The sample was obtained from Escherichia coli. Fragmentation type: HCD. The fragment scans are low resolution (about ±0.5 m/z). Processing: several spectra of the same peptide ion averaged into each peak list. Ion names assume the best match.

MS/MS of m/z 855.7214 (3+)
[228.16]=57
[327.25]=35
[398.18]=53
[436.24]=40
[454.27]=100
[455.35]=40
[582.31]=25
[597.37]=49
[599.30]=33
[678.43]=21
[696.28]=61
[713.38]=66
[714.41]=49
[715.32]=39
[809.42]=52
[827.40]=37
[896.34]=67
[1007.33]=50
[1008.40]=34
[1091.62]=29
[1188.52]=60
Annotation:
mz,ion
896.34,y(7)+
228.16,b(2)+ +VQ
713.38,b(6)+
696.28,b(6)-NH3+
809.42,b(7)-NH3+
Proposed sequence: VQDQNQIPELNVYQC(+57.02)GTYQMH
Match confidence: tentative